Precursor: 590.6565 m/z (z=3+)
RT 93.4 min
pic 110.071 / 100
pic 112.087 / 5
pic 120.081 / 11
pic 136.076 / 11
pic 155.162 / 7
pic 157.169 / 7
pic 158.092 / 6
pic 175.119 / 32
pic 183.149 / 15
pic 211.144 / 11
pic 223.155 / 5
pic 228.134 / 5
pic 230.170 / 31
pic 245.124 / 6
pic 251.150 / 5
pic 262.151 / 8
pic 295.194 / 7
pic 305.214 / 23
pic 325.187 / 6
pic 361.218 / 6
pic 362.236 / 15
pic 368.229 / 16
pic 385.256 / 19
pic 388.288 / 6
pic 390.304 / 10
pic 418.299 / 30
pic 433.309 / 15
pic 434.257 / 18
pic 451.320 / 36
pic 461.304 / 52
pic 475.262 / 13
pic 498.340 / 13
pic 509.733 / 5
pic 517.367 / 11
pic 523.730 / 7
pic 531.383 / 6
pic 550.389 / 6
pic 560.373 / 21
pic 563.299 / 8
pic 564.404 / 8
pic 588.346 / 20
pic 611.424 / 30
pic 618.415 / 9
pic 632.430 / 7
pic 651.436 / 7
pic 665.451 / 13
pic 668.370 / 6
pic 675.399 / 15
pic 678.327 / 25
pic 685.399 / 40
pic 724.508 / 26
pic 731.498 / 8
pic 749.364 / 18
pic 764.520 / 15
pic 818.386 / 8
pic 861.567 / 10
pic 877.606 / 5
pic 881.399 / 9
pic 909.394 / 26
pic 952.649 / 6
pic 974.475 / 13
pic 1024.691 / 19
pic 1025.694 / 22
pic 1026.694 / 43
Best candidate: [TMTpro]-EEDAC[Carbamidomethyl]HLIIPLR
Assignment confidence: 99%
Modifications: a TMTpro tag on the N-terminus and carbamidomethylation on C5 | Precursor mass error: +0.6 ppm | Matched intensity: 38% | Bond coverage: 10 of 11 | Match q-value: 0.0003 | Protein: TBC1 domain family member 9B (TBC1D9B, Q66K14) | Measured neutral mass: 1768.948 Da | Stretches of unproven order: P10-L11
Fragment ions:
110.071: imm H
112.087: imm R-NH3
158.092: y1-NH3
175.119: y1
305.214: intact tag
368.229: y3-NH3
385.256: y3
434.257: b1
498.340: y4
523.730: b6 2+
563.299: b2
611.424: y5
678.327: b3
724.508: y6
749.364: b4
861.567: y7
881.399: a5
909.394: b5

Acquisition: The origin of the sample is Homo sapiens. Enzyme: trypsin. The instrument was Orbitrap Exploris 480, and the fragmentation method was HCD.